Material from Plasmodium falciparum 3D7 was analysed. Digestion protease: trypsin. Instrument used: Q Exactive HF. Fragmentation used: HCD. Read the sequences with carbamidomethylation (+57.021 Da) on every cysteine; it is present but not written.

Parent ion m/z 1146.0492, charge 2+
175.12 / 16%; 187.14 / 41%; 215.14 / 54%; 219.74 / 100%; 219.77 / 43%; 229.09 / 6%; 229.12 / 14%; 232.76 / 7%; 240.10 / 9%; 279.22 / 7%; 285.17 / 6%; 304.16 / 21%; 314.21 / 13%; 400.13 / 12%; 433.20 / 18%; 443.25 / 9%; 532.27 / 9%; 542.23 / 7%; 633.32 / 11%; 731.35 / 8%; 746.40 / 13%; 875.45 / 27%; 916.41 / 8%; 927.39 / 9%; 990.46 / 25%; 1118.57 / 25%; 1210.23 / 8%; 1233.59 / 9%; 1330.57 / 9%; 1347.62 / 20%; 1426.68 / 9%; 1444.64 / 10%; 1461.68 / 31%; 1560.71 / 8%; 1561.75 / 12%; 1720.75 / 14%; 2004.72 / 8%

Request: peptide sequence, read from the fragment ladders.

The neutral mass calculated from the precursor m/z 1146.0492 and charge 2+ is 2290.084 Da.

y series from the C-terminal end, starting value H2O + H+ (19.018):
y1 175.12: +156.10 = R
y2 304.16: +129.04 = E
y3 433.20: +129.04 = E
y4 532.27: +99.07 = V
y5 633.32: +101.05 = T
y6 746.40: +113.08 = L/I
y7 875.45: +129.05 = E
y8 990.46: +115.01 = D
y9 1118.57: +128.11 = K
y10 1233.59: +115.02 = D
y12 1461.68: +228.09 = maybe M + P, or N + N; order not shown
From: last y ion; to: whole peptide (MH+); difference: 829.41 = a gap (residues unknown)

The b series goes from the N-terminus, and its starting value is a proton (1.007):
b2 215.14: +214.13 = maybe L/I + T; order not shown
b3 314.21: +99.07 = V
b4 443.25: +129.04 = E
b6 731.35: +288.10 = maybe C(+57.02) + Q; order not shown

From b 731.35, y 1461.68 and the neutral mass: 99.07 = V

The steps fix <214.13>VE<288.10>V<228.09>DKDELTVEER, where a mass stands for residues that they leave open. Mass does not tell L from I, so L stands for either.

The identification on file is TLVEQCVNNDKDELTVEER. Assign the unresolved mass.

TL weighs 214.132, for the gap of 214.13.
QC(cam) weighs 288.089, for the gap of 288.10.
NN weighs 228.086, for the gap of 228.09.
Total: 2290.075 Da calculated, 2290.084 Da from the precursor.

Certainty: 99%
Ions assigned: y1 175.12, a2 187.14, b2 215.14, int(NN) 229.09, int(VE) 229.12, y2 304.16, b3 314.21, y3 433.20, b4 443.25, y4 532.27, y5 633.32, b6 731.35, y6 746.40, y7 875.45, y15-NH3^2 916.41, y8 990.46, y9 1118.57, y10 1233.59, y12-NH3 1444.64, y12 1461.68